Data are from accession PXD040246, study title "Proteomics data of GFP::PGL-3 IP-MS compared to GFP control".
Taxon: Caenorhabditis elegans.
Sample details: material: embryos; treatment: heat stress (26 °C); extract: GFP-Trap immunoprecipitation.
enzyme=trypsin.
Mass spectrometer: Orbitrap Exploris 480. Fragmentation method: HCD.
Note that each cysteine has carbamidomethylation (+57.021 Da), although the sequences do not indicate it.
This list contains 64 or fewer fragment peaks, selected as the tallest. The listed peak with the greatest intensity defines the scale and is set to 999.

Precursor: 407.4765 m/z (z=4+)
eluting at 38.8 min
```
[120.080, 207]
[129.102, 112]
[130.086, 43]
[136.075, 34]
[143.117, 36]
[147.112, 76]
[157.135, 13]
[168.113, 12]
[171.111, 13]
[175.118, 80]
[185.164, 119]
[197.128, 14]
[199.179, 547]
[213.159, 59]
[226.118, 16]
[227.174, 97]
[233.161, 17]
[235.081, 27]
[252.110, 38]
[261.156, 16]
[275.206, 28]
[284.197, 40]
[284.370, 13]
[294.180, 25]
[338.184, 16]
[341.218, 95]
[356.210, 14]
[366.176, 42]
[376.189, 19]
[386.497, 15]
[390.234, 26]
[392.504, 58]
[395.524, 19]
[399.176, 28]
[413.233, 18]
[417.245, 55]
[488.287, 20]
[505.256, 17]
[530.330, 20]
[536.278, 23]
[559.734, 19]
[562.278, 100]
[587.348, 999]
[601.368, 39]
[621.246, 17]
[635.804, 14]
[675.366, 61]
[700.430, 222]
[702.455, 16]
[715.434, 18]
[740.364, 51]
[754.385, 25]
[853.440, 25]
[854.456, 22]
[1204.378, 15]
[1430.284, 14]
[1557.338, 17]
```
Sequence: VEHVAFGLVLGDDKK, 99%
Modifications: none | Theoretical neutral mass: 1625.8777 Da | Intensity explained: 22% | Species: Caenorhabditis elegans | Precursor neutral mass: 1625.877 Da | Residues whose order the peaks leave open: V1-H3, V4-A5, F6-G7
Identified fragments:
120.080  F immonium
129.102  y1-H2O+
130.086  y1-NH3+
147.112  y1+
275.206  y2+
338.184  y6++
366.176  b3+
390.234  y3+
505.256  y4+
536.278  b5+
562.278  y5+
675.366  y6+
740.364  b7+
853.440  b8+